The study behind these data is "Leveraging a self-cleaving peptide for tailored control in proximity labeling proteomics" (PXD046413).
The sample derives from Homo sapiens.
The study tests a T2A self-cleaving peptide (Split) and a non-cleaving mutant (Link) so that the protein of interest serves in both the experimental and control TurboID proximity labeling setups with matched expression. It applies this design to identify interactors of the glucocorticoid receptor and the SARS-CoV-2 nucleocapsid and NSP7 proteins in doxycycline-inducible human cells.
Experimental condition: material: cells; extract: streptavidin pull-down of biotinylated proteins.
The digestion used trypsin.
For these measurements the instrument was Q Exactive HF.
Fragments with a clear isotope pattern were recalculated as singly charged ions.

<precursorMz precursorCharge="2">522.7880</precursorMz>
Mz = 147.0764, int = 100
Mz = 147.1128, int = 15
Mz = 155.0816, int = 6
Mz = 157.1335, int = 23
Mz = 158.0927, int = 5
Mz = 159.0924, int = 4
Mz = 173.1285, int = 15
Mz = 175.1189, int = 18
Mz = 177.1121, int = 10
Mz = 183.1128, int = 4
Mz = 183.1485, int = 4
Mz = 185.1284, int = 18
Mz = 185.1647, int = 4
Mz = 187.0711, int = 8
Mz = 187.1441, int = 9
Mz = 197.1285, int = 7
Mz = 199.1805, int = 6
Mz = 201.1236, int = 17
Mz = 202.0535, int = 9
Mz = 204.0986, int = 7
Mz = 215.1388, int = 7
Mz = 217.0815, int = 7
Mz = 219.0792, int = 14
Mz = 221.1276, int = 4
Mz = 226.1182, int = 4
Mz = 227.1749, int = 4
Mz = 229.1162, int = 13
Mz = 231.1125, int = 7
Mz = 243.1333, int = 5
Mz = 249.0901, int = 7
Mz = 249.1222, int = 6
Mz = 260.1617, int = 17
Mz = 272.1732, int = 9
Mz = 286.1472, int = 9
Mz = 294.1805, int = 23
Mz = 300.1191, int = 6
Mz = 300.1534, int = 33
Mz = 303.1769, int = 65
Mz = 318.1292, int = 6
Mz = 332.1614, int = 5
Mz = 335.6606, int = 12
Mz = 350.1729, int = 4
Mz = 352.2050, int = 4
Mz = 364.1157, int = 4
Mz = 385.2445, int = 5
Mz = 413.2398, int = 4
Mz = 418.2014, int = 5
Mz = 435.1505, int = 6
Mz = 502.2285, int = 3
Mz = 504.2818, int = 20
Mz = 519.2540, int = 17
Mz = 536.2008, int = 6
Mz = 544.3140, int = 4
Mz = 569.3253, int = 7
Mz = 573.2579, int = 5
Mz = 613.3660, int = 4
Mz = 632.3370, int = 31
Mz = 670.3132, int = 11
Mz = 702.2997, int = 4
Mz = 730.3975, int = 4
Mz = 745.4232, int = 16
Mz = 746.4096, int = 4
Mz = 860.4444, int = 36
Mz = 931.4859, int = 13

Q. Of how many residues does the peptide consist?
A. 9 amino acid residues.

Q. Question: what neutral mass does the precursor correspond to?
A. 1043.561 Da; that is (m/z − 1.00728) times 2.

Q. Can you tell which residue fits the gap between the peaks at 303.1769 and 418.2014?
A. The distance between the peaks is 115.0245, which fits the residue mass of aspartate (D), 115.0269.

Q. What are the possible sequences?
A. LADLLTDQR
Conf.: 99%

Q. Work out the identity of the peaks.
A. {"a2": 157.1335, "y1-NH3": 158.0927, "y1": 175.1189, "b2": 185.1284, "y2-NH3": 286.1472, "b3": 300.1534, "y2": 303.1769, "a4": 385.2445, "b4": 413.2398, "y3": 418.2014, "y4-NH3": 502.2285, "y4": 519.2540, "y5": 632.3370, "y6": 745.4232, "y7": 860.4444, "y8": 931.4859}

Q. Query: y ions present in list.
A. y1, y2, y3, y4, y5, y6, y7 and y8.

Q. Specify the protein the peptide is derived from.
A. Delta-1-pyrroline-5-carboxylate synthase (ALDH18A1, P54886), residues 392 to 400.

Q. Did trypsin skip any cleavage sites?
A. Zero missed sites.

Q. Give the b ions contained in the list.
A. b2, b3 and b4.